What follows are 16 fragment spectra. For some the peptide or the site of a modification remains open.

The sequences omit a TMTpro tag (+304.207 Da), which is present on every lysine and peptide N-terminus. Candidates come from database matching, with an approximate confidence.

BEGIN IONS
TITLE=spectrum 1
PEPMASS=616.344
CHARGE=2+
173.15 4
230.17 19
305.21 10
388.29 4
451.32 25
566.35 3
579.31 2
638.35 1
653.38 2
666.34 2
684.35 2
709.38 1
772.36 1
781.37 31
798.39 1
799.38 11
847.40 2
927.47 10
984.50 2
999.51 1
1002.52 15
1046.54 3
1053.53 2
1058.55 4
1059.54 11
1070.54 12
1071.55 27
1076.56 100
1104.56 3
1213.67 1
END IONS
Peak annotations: nothing assigned
Possible sequences: unidentified

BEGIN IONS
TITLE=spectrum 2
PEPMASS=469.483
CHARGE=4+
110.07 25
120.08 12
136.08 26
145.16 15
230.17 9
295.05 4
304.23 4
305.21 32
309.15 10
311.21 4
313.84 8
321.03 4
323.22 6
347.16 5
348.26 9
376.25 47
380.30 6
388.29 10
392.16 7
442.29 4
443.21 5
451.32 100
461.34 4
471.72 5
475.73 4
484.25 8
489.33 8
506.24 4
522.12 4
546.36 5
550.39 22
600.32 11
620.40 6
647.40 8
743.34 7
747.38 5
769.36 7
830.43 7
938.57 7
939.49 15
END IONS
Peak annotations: nothing assigned
Possible sequences: no peptide assigned

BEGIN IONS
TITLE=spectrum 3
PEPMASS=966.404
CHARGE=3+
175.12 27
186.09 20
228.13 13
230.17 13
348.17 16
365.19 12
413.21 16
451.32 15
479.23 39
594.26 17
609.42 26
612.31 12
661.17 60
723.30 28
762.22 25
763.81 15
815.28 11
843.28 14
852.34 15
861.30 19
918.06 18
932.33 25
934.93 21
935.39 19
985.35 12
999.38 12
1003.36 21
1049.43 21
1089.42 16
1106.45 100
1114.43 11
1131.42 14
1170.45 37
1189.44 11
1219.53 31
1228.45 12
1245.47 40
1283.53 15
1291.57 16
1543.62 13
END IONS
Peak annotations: nothing assigned
Possible sequences: unknown

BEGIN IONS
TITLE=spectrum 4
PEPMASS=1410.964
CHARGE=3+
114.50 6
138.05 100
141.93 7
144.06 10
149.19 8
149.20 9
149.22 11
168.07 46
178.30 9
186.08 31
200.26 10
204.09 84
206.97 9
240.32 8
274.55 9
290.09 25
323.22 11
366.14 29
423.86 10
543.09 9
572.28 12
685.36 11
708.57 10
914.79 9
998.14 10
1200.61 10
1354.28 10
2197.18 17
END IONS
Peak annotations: nothing assigned
Possible sequences: no peptide assigned

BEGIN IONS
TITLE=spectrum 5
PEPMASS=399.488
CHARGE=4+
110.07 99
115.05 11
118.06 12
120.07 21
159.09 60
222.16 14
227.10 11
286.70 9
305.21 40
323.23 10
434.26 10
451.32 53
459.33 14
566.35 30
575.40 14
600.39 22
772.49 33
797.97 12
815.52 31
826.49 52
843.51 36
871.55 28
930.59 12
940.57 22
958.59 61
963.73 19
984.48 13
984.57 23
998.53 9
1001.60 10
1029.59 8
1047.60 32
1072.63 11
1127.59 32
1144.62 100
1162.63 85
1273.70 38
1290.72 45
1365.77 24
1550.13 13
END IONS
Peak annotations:
| m/z | ion |
|---|---|
| 451.32 | y1 |
| 566.35 | y2 |
| 843.51 | b4 |
| 1029.59 | b5 |
| 1144.62 | b6 |
| 600.39 | b2-17 |
| 826.49 | b4-17 |
| 1127.59 | b6-17 |
| 815.52 | a4 |
| 1001.60 | a5 |
| 797.97 | p^2 |
| 159.09 | Imm-W |
| 305.21 | cleaved tag |
Possible sequences:
#1 RRPEWDK (0.55)
#2 something unlisted (0.45)

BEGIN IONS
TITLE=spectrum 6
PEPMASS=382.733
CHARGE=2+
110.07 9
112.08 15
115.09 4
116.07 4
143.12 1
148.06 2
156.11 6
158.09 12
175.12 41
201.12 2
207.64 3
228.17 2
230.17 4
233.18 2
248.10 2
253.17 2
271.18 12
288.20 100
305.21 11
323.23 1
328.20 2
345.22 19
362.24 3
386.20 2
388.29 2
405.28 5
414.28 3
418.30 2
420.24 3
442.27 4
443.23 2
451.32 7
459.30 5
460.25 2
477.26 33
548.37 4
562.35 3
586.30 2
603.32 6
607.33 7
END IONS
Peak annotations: nothing assigned
Possible sequences: none found

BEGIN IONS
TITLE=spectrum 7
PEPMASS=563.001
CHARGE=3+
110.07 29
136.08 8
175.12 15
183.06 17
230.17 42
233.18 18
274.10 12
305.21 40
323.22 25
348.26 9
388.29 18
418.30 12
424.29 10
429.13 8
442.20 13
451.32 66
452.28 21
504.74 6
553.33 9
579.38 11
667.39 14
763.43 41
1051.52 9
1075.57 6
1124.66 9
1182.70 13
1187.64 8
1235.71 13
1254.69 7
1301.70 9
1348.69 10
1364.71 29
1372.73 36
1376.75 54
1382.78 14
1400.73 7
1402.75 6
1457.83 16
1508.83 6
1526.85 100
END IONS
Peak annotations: nothing assigned
Possible sequences: unknown

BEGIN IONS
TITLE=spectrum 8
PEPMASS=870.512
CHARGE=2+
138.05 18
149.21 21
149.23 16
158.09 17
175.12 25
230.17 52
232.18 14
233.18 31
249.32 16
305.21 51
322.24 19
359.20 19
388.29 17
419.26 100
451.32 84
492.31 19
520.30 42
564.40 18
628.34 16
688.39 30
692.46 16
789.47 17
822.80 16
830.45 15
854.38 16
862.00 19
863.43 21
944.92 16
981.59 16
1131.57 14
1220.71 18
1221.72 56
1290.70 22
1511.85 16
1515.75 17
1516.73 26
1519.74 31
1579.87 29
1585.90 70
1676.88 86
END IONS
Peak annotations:
| m/z | ion |
|---|---|
| 451.32 | y1 |
| 564.40 | y2 |
| 692.46 | y3 |
| 981.59 | y6 |
| 1220.71 | y9 |
| 419.26 | b1 |
| 520.30 | b2 |
| 688.39 | b4 |
| 492.31 | a2 |
| 862.00 | p-17^2 |
| 305.21 | cleaved tag |
Possible sequences:
#1 NTPAASTTQLK (0.95)
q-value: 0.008

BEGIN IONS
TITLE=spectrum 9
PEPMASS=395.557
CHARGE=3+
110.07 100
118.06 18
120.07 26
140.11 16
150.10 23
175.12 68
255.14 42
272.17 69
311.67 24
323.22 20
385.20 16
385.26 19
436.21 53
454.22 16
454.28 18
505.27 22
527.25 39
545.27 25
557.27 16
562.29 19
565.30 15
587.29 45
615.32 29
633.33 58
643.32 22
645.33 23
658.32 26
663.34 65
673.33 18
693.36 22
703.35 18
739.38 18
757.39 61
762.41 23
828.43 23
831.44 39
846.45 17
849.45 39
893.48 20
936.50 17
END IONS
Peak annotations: nothing assigned
Possible sequences: no reliable match

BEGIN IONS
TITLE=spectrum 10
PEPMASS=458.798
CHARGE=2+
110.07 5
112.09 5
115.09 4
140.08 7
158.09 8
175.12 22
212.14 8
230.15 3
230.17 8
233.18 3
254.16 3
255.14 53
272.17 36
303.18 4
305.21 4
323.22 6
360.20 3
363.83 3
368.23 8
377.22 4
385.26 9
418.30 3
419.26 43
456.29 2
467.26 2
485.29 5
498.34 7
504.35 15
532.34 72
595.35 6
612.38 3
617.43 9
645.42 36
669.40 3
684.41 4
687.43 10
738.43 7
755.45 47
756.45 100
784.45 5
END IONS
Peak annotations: nothing assigned
Possible sequences: unassigned

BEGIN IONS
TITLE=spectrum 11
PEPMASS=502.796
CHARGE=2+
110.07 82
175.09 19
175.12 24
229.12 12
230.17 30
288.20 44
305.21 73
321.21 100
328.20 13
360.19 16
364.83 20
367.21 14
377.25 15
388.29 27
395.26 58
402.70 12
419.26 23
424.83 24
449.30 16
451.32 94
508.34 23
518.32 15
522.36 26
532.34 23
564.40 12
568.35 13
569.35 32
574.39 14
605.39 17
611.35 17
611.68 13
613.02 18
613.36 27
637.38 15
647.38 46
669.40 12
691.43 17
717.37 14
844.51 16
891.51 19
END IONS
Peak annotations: nothing assigned
Possible sequences: no peptide assigned

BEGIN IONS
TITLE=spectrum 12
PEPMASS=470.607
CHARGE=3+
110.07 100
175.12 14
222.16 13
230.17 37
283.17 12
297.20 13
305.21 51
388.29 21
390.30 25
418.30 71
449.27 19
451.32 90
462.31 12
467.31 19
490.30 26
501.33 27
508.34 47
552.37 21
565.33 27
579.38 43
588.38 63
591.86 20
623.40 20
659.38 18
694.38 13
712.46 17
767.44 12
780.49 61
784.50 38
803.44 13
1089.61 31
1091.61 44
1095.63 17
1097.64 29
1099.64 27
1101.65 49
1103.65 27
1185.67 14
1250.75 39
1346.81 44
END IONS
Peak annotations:
| m/z | ion |
|---|---|
| 451.32 | y1 |
| 508.34 | y2 |
| 579.38 | y3 |
| 418.30 | b1 |
| 565.33 | b2 |
| 694.38 | b3 |
| 501.33 | b2-64 |
| 767.44 | b4-64 |
| 390.30 | a1 |
| 449.27 | p-64^3 |
| 110.07 | Imm-H |
| 305.21 | cleaved tag |
Possible sequences:
#1 IM[Oxidation]EHAGK (0.90)
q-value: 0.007

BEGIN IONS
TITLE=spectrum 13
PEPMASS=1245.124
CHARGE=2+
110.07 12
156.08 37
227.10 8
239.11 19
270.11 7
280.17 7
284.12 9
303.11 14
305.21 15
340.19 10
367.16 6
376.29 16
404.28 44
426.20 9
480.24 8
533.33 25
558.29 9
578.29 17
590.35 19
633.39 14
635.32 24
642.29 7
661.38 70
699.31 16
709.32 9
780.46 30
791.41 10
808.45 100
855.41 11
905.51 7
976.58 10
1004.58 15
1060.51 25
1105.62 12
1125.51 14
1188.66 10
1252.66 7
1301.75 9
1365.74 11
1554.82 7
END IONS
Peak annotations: nothing assigned
Possible sequences: no confident match

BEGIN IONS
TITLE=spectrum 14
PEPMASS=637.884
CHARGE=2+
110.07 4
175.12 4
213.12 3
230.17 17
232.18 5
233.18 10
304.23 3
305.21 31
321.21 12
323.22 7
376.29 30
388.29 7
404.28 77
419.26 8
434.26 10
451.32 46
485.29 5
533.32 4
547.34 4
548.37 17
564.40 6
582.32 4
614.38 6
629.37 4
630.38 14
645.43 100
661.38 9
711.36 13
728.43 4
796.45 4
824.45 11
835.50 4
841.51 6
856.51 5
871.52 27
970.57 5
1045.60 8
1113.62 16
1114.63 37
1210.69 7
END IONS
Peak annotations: nothing assigned
Possible sequences: unknown

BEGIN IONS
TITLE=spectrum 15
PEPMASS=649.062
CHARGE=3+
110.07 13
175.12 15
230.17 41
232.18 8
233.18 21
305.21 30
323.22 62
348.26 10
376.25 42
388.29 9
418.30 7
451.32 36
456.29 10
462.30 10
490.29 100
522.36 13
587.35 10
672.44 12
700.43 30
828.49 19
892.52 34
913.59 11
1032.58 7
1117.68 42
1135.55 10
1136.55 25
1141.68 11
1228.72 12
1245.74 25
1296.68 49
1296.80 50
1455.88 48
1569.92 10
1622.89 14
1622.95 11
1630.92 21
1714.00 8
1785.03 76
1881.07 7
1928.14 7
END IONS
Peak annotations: nothing assigned
Possible sequences: not identified

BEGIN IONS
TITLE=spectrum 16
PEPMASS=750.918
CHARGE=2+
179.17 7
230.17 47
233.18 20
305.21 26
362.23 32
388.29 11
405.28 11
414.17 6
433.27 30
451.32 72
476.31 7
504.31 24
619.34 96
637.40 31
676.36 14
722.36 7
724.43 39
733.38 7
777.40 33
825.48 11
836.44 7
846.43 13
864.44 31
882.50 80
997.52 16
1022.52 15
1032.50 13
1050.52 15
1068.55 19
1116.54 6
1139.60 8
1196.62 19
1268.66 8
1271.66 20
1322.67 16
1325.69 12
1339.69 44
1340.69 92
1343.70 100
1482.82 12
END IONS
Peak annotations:
| m/z | ion |
|---|---|
| 451.32 | y1 |
| 637.40 | y2 |
| 724.43 | y3 |
| 1068.55 | y6 |
| 433.27 | b1 |
| 777.40 | b4 |
| 864.44 | b5 |
| 1050.52 | b6 |
| 836.44 | y4-17 |
| 846.43 | b5-18 |
| 1032.50 | b6-18 |
| 405.28 | a1 |
| 1022.52 | a6 |
| 305.21 | cleaved tag |
Possible sequences:
#1 QQSESWK (0.50)
#2 something unlisted (0.50)

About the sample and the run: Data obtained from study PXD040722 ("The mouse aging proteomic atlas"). Derived from Mus musculus. The proteins underwent trypsin digestion. These spectra were measured on Orbitrap Fusion Lumos.